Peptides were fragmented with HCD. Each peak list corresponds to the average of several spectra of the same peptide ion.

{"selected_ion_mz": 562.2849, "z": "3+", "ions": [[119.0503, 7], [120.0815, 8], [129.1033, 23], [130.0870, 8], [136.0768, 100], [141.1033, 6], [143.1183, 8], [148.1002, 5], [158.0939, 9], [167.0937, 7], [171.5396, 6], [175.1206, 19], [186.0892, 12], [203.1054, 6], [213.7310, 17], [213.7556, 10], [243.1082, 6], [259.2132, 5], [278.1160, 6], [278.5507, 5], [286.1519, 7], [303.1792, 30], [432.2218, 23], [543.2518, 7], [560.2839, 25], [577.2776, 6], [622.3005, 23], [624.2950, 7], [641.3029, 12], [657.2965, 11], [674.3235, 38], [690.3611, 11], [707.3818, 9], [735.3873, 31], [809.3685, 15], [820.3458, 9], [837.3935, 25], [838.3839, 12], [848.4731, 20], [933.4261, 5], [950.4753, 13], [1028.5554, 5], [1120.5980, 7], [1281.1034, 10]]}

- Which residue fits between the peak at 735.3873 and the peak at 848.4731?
  The difference is 113.0858, which corresponds to leucine or isoleucine (L/I), residue mass 113.0841.

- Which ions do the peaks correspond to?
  {"136.0768": "imm Y", "158.0939": "a2", "175.1206": "y1", "186.0892": "b2", "243.1082": "NQ internal", "278.1160": "YN internal", "286.1519": "y2-NH3", "303.1792": "y2", "432.2218": "y3", "543.2518": "y4-NH3", "560.2839": "y4", "622.3005": "b6", "657.2965": "y5-NH3", "674.3235": "y5", "707.3818": "a7", "735.3873": "b7", "837.3935": "y6", "838.3839": "y6 M+1", "848.4731": "b8", "950.4753": "y7", "1120.5980": "y9"}

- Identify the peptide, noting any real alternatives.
  - [Carbamidomethyl]-AGIEHGLLYNQEQR (95%)